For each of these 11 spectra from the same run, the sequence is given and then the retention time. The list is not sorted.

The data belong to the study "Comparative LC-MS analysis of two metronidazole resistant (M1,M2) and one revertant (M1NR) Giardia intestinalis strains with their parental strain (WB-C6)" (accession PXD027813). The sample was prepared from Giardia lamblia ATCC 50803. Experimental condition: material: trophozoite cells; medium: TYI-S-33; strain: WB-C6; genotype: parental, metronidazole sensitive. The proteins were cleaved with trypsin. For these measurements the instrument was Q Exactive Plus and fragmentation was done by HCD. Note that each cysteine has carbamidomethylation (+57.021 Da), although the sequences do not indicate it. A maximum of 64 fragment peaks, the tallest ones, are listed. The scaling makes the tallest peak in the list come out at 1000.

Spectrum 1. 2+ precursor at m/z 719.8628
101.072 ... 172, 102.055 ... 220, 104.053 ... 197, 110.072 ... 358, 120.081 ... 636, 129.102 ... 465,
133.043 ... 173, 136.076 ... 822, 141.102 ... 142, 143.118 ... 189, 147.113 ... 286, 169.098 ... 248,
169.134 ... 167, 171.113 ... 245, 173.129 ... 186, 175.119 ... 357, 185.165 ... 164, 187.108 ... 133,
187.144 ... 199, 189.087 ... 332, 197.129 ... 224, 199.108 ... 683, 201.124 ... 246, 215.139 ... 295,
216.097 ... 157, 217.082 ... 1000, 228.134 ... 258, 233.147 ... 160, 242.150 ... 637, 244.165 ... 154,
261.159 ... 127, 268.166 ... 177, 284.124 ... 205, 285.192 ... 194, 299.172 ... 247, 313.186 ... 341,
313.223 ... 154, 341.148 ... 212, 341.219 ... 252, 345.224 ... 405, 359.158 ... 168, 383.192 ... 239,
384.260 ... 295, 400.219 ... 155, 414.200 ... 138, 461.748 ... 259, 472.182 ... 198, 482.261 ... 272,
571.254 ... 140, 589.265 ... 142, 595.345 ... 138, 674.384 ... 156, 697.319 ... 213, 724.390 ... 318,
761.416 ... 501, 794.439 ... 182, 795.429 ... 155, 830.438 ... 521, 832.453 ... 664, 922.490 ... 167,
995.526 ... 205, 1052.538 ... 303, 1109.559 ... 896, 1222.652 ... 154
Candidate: SEIGGYASTIDGLR
Confidence: confident, 99%
Ions assigned: y1 = 175.119; y3 = 345.224; y6 = 674.384; y7 = 761.416; y8 = 832.453; y10 = 1052.538; y11 = 1109.559; y12 = 1222.652; b2 = 217.082; b6-H2O = 589.265; a2 = 189.087; IGG internal = 228.134; imm E = 102.055; imm Y = 136.076
Elution time: 69.6 minutes

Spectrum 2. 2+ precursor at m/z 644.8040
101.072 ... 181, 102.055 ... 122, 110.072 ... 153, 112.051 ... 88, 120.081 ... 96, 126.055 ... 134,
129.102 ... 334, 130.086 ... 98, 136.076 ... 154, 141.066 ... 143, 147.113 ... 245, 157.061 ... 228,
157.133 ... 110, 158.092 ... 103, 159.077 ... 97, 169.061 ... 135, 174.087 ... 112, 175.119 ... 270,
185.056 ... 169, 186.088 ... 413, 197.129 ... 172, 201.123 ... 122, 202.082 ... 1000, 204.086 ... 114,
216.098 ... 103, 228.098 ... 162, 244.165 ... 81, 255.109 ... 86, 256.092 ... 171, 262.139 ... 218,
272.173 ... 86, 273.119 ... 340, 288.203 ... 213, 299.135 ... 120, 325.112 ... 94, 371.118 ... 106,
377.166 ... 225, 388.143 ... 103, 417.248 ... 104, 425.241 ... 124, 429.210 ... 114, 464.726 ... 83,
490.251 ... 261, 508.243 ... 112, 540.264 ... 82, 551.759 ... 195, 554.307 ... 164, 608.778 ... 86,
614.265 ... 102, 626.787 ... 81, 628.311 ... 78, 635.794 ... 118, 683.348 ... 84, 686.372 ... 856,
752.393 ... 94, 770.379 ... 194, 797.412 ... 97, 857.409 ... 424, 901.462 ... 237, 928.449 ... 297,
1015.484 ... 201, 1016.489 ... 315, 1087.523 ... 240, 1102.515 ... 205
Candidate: SNADSQPVLDDK
Confidence: confident, 99%
Ions assigned: y1 = 147.113; y2 = 262.139; y3 = 377.166; y4 = 490.251; y6 = 686.372; y8 = 901.462; y9 = 1016.489; y10 = 1087.523; b2 = 202.082; b3 = 273.119; b4 = 388.143; y1-H2O = 129.102; y1-NH3 = 130.086; b2-NH3 = 185.056; b3-H2O = 255.109; b3-NH3 = 256.092; b4-NH3 = 371.118; a2 = 174.087; p-H2O²⁺ = 635.794; NA-CO internal = 158.092; NA internal = 186.088; PV internal = 197.129; SQ internal = 216.098; PVLD internal = 425.241; PVLDD internal = 540.264; imm Q = 101.072
Elution time: 26.6 minutes

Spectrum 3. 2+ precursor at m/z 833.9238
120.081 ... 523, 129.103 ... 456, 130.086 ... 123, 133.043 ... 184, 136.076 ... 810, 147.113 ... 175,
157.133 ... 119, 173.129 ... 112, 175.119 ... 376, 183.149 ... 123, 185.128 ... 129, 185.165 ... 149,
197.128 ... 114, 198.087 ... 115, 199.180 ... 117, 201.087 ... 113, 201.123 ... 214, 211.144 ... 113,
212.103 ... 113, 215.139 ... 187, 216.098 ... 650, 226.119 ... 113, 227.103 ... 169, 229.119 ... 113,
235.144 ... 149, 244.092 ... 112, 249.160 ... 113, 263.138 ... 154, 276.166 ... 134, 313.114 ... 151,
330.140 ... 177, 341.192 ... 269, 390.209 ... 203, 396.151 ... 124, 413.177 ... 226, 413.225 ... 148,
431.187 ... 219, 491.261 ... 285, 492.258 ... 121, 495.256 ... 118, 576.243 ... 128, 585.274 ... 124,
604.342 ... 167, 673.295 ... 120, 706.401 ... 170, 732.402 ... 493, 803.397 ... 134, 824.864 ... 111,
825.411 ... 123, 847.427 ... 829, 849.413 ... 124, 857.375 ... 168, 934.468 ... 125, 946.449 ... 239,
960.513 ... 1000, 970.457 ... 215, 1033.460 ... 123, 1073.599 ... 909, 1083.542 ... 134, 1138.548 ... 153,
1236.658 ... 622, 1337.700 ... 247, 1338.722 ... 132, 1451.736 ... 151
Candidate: TNNTYLLDQLTNTR
Confidence: confident, 99%
Ions assigned: y1 = 175.119; y2 = 276.166; y3 = 390.209; y4 = 491.261; y5 = 604.342; y6 = 732.402; y7 = 847.427; y8 = 960.513; y9 = 1073.599; y10 = 1236.658; y11 = 1337.700; y12 = 1451.736; b2 = 216.098; b3 = 330.140; b4 = 431.187; b2-H2O = 198.087; b3-NH3 = 313.114; b4-H2O = 413.177; b5-H2O = 576.243; b7-NH3 = 803.397; p-NH3²⁺ = 825.411; LT-H2O internal = 197.128; LD-CO internal = 201.123; LT internal = 215.139; LD internal = 229.119; DQ internal = 244.092; imm Y = 136.076
Elution time: 77.4 minutes

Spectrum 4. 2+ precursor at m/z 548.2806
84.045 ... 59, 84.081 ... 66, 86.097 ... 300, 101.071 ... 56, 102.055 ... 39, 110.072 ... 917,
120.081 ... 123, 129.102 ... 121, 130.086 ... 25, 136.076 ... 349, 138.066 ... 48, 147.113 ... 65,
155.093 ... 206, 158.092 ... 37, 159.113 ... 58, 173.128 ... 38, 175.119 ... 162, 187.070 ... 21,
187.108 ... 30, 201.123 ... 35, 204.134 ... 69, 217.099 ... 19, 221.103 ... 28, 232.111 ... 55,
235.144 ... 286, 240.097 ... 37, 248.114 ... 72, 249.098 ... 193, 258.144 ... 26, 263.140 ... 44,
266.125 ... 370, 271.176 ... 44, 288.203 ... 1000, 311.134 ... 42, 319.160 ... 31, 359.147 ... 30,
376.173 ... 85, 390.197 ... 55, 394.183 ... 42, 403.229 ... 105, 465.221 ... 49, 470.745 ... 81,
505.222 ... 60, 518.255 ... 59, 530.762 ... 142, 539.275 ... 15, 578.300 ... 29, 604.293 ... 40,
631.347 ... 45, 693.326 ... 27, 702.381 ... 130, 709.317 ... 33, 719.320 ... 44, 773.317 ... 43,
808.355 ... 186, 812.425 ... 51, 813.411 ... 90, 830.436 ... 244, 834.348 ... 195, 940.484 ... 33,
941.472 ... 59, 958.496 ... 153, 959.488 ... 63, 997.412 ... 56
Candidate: HQQALDDLR
Confidence: confident, 99%
Ions assigned: y1 = 175.119; y2 = 288.203; y3 = 403.229; y4 = 518.255; y5 = 631.347; y6 = 702.381; y7 = 830.436; y8 = 958.496; b2 = 266.125; b3 = 394.183; b4 = 465.221; b5 = 578.300; b6 = 693.326; b7 = 808.355; y1-NH3 = 158.092; y2-NH3 = 271.176; y7-H2O = 812.425; y7-NH3 = 813.411; y8-H2O = 940.484; y8-NH3 = 941.472; y8-H2O²⁺ = 470.745; b2-H2O = 248.114; b2-NH3 = 249.098; b3-H2O = 376.173; p-H2O²⁺ = 539.275; imm Q-NH3 = 84.045; imm L/I = 86.097; imm Q = 101.071; imm H = 110.072
Elution time: 26.0 minutes

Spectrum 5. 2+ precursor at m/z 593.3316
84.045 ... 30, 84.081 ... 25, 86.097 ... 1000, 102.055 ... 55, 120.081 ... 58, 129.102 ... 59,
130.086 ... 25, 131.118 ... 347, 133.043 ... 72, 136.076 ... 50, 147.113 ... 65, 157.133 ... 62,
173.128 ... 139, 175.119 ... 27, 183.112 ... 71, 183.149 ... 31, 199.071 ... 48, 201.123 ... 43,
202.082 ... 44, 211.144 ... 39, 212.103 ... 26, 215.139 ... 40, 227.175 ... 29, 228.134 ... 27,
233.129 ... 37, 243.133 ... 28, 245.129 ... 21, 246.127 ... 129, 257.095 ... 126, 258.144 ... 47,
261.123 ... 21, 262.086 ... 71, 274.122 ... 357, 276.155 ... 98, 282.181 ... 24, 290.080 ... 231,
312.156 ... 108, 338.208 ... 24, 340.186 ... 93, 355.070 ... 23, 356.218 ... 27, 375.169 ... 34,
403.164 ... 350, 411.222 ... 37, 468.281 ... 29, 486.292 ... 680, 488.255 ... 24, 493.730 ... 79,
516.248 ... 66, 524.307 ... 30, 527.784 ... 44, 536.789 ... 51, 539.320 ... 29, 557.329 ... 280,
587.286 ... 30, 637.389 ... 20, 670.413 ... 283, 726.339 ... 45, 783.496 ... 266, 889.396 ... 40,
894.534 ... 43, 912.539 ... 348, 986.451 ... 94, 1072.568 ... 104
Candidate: ICEILAPLEK
Confidence: confident, 99%
Ions assigned: y1 = 147.113; y2 = 276.155; y4 = 486.292; y5 = 557.329; y6 = 670.413; y7 = 783.496; y8 = 912.539; y9 = 1072.568; y9²⁺ = 536.789; b2 = 274.122; b3 = 403.164; b4 = 516.248; y1-H2O = 129.102; y1-NH3 = 130.086; y2-H2O = 258.144; y4-H2O = 468.281; y5-H2O = 539.320; y8-H2O = 894.534; y9-H2O²⁺ = 527.784; a2 = 246.127; a3 = 375.169; a4 = 488.255; PL-CO internal = 183.149; PL internal = 211.144; EI-CO internal = 215.139; IL internal = 227.175; EI internal = 243.133; CE-CO internal = 262.086; LAP internal = 282.181; CE internal = 290.080; EIL-H2O internal = 338.208; PLE internal = 340.186; EIL internal = 356.218; APLE internal = 411.222; imm E-H2O = 84.045; imm K-NH3 = 84.081; imm L/I = 86.097; imm E = 102.055; imm C(cam) = 133.043
Elution time: 69.1 minutes

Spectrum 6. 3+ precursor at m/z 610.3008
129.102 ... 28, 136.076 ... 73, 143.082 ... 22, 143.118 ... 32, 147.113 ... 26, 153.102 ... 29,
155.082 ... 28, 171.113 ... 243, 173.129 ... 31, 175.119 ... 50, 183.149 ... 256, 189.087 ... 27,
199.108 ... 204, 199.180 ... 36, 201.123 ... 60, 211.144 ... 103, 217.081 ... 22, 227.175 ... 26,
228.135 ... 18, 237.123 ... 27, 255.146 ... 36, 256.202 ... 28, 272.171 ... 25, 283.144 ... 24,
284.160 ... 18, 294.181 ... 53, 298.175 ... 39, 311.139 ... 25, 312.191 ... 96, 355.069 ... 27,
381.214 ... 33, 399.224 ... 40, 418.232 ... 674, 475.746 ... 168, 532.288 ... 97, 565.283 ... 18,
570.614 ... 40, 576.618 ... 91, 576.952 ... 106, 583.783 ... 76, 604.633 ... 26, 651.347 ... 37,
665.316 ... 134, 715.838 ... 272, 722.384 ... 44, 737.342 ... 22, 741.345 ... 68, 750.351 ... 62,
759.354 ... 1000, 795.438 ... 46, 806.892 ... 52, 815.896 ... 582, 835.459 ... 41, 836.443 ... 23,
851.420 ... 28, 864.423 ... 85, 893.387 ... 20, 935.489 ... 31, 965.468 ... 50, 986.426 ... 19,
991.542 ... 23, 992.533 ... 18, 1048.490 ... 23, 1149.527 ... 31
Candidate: TPLSTYTDDFRPYPR
Confidence: confident, 99%
Ions assigned: y1 = 175.119; y2 = 272.171; y4 = 532.288; y6 = 835.459; y6²⁺ = 418.232; y7²⁺ = 475.746; y9²⁺ = 583.783; y10²⁺ = 665.316; y11²⁺ = 715.838; y12²⁺ = 759.354; y13²⁺ = 815.896; y14²⁺ = 864.423; y14³⁺ = 576.618; b2 = 199.108; b3 = 312.191; b4 = 399.224; y2-NH3 = 255.146; y8-NH3 = 1048.490; y9-NH3 = 1149.527; y12-H2O²⁺ = 750.351; y13-H2O²⁺ = 806.892; b3-H2O = 294.181; b4-H2O = 381.214; a2 = 171.113; LS-CO internal = 173.129; PL-CO internal = 183.149; ST internal = 189.087; LS internal = 201.123; PL internal = 211.144; TD internal = 217.081; PLS internal = 298.175; imm Y = 136.076; y14³⁺ 13C = 576.952
Elution time: 69.8 minutes

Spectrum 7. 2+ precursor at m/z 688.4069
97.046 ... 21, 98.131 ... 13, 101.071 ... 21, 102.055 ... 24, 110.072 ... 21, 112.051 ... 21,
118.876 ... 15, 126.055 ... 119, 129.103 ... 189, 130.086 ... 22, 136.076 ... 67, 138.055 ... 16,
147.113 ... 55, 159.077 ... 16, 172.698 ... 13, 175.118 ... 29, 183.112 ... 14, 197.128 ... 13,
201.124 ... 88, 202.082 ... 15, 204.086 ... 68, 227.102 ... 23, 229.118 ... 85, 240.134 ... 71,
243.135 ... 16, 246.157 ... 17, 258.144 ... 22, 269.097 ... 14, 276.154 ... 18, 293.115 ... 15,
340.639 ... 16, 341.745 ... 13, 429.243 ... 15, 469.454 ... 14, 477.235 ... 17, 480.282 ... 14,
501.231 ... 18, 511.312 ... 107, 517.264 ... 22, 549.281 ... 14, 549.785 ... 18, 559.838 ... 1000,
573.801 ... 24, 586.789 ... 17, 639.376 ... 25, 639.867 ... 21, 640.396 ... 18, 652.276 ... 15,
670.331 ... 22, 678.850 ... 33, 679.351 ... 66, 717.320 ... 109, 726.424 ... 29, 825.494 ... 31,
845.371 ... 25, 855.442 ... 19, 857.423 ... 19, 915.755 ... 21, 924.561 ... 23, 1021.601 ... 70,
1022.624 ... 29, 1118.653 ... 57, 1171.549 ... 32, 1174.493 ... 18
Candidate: EKPPVVSPAAKPR
Confidence: confident, 98%
Ions assigned: y1 = 175.118; y7 = 726.424; y8 = 825.494; y9 = 924.561; y10 = 1021.601; y10²⁺ = 511.312; y11 = 1118.653; y11²⁺ = 559.838; b2 = 258.144; b2-H2O = 240.134; a1 = 102.055; PV internal = 197.128; PPVVS internal = 480.282
Elution time: 18.0 minutes

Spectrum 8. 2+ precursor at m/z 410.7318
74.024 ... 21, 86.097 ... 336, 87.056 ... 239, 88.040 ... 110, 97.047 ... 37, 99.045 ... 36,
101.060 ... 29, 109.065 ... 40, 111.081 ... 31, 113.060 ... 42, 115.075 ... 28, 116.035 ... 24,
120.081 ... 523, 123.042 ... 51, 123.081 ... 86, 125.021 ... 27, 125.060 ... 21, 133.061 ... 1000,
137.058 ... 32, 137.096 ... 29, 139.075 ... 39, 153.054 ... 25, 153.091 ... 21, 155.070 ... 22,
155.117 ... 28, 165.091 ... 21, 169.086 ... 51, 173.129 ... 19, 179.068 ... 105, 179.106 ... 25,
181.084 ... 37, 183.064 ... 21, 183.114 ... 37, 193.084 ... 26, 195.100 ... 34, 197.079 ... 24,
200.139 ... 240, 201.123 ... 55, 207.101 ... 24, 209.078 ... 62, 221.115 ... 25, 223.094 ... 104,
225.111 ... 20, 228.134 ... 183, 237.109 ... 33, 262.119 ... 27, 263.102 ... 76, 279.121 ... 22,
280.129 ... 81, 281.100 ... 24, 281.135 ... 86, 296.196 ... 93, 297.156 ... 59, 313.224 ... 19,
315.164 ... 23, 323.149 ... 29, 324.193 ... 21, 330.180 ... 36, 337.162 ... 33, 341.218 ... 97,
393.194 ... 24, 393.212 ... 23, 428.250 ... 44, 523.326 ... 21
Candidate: NLLSLFN
Confidence: confident, 98%
Ions assigned: y1 = 133.061; y2 = 280.129; y3 = 393.212; b2 = 228.134; b3 = 341.218; b4 = 428.250; y1-NH3 = 116.035; y2-H2O = 262.119; y2-NH3 = 263.102; b3-NH3 = 324.193; b5-H2O = 523.326; a1 = 87.056; a2 = 200.139; a3 = 313.224; LS-CO internal = 173.129; LS-H2O internal = 183.114; LS internal = 201.123; imm L/I = 86.097; imm F = 120.081
Elution time: 105.0 minutes

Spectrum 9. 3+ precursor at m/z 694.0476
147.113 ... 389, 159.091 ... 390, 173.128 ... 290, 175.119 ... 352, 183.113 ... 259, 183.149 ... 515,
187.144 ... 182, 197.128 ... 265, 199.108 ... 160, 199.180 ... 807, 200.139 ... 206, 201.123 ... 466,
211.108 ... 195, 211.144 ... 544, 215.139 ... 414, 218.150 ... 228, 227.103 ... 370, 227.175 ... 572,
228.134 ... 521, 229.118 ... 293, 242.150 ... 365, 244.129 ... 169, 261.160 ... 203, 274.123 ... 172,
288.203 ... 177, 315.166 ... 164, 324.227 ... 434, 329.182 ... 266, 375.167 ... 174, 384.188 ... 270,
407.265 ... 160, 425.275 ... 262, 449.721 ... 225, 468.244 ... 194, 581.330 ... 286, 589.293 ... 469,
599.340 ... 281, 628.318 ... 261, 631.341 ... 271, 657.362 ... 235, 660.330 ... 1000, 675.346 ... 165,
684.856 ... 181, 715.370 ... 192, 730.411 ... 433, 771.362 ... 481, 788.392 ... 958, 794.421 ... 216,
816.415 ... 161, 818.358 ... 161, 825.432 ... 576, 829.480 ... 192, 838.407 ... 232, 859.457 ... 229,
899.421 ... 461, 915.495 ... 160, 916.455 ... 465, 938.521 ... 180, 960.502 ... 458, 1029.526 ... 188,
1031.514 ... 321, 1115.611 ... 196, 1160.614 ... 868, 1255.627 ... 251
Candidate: ILPILTSSPELQQANEQAK
Confidence: confident, 99%
Ions assigned: y1 = 147.113; y2 = 218.150; y5 = 589.293; y6 = 660.330; y7 = 788.392; y8 = 916.455; y9 = 1029.526; y11 = 1255.627; y11²⁺ = 628.318; b2 = 227.175; b3 = 324.227; y2-H2O = 200.139; y2-NH3 = 201.123; y3-NH3 = 329.182; y7-NH3 = 771.362; y8-NH3 = 899.421; y8-H2O²⁺ = 449.721; a2 = 199.180; PILT internal = 425.275; PELQ internal = 468.244; PILTSS internal = 599.340
Elution time: 78.2 minutes

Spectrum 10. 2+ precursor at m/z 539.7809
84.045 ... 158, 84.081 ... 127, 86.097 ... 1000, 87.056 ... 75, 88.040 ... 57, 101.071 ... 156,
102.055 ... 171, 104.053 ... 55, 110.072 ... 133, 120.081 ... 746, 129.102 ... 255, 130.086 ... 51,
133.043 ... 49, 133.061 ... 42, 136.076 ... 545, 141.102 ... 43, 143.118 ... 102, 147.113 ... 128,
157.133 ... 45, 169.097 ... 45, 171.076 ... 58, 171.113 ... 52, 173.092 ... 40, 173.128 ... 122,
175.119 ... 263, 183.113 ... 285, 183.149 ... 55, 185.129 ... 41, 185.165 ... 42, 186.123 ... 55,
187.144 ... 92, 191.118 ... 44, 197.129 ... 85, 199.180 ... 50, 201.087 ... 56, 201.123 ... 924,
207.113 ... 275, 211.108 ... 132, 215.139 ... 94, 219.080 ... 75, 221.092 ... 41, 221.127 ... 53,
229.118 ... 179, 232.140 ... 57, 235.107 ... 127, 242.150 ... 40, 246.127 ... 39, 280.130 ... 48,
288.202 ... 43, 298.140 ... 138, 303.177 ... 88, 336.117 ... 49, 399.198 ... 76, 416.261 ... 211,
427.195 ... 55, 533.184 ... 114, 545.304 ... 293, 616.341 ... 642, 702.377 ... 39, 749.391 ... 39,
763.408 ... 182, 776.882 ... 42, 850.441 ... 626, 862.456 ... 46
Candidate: EVSFAELQR
Confidence: confident, 99%
Ions assigned: y1 = 175.119; y2 = 303.177; y3 = 416.261; y4 = 545.304; y5 = 616.341; y6 = 763.408; y7 = 850.441; b2 = 229.118; b2-H2O = 211.108; b3-H2O = 298.140; a1 = 102.055; a2 = 201.123; AE-CO internal = 173.092; AE internal = 201.087; SF-CO internal = 207.113; SF internal = 235.107; LQ internal = 242.150; imm E-H2O = 84.045; imm L/I = 86.097; imm Q = 101.071; imm F = 120.081
Elution time: 56.8 minutes

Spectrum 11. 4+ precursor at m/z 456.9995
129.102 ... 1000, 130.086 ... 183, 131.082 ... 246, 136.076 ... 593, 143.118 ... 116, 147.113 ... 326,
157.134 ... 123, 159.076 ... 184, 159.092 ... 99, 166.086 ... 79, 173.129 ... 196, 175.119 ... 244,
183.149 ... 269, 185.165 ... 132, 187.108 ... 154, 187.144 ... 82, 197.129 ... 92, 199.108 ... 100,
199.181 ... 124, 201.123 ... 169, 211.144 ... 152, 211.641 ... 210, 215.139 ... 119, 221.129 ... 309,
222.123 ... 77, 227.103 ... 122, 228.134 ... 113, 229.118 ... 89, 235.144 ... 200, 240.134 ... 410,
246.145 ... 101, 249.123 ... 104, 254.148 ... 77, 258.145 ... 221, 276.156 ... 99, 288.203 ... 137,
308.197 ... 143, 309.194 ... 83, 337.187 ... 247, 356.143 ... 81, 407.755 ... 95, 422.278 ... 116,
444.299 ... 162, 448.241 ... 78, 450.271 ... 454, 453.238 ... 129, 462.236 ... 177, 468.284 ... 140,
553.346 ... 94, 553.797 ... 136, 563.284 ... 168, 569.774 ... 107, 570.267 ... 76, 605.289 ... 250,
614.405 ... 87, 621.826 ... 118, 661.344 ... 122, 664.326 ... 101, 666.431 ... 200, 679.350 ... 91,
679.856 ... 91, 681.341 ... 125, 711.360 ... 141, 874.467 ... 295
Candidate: EKPLPEEKPLTTWEK
Confidence: confident, 99%
Ions assigned: y1 = 147.113; y2 = 276.156; y3 = 462.236; y4 = 563.284; y5 = 664.326; y7 = 874.467; y11²⁺ = 679.350; y11³⁺ = 453.238; b2 = 258.145; b4 = 468.284; y1-H2O = 129.102; y1-NH3 = 130.086; y10-H2O²⁺ = 621.826; b2-H2O = 240.134; b3-H2O = 337.187; b4-H2O = 450.271; PLP internal = 308.197; PEE internal = 356.143; imm W = 159.092; y11²⁺ 13C = 679.856
Elution time: 47.4 minutes